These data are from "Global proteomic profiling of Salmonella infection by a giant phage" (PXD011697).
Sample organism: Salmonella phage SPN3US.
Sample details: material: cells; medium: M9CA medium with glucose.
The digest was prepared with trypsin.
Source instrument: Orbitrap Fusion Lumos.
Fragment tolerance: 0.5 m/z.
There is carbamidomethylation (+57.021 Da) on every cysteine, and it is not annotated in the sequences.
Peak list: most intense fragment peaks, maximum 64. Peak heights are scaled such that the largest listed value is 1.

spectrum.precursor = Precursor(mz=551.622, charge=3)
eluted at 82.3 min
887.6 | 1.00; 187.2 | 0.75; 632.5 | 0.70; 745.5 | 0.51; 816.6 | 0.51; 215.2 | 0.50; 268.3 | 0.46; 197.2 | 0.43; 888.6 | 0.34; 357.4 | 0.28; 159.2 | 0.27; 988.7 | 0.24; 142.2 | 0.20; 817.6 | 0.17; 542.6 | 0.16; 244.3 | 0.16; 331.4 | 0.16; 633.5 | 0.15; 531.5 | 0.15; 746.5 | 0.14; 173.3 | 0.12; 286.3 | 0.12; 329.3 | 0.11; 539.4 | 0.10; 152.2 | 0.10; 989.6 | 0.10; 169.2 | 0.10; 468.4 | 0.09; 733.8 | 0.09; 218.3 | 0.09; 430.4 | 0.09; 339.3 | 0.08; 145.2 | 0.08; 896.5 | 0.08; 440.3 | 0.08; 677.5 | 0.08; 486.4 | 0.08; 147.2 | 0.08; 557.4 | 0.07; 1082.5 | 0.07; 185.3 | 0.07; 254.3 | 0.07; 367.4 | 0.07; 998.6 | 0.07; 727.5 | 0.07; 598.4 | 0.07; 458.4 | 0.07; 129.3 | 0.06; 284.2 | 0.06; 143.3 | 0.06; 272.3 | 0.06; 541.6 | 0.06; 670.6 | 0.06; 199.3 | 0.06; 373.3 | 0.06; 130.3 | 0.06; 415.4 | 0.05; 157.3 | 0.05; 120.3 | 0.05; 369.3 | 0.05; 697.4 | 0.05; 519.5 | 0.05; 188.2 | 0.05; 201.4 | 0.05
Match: SVISALWTFEEKDK [99%]
Modified residues: none
Monoisotopic mass: 1651.8457 Da
Matched intensity: 27%
Backbone bonds with an ion: 7 of 13
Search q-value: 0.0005
Observed mass: 1651.844 Da
Stretches of unproven order: S1-V2, S4-A5, T8-E11, K12-D13
Ions assigned: y1 147.2, immonium W 159.2, b2-18 169.2, b2 187.2, y2-18 244.3, a3 272.3, b6^2 286.3, b4-18 369.3, b5 458.4, y8^2 541.6, y9^2 598.4, b11^2 632.5, y11^2 677.5, y12^2 733.8, y7 896.5, y8 1082.5